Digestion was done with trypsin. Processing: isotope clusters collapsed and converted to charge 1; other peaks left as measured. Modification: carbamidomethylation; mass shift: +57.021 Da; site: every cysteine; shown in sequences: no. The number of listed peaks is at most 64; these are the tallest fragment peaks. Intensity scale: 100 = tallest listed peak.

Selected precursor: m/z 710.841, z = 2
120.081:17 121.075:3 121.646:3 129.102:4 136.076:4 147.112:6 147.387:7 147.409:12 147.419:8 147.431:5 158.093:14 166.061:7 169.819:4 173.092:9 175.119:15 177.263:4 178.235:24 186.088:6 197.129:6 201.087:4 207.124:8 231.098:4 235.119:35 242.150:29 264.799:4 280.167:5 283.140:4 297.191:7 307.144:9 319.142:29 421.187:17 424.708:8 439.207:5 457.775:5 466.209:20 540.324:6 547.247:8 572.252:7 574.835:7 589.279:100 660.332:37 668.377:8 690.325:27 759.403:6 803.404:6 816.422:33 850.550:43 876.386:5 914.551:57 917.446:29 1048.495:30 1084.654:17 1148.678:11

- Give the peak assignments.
  129.102 -> y1-18, 147.112 -> y1, 242.150 -> b3, 283.140 -> internal PAN, 307.144 -> y2, 421.187 -> y3, 572.252 -> y5-17, 589.279 -> y5, 690.325 -> y6, 803.404 -> y7, 917.446 -> y8, 1048.495 -> y9

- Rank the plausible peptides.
  AGLMMNLTPANCK (99%)

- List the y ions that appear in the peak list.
  y1, y2, y3, y5, y6, y7, y8 and y9.

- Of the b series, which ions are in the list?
  b3.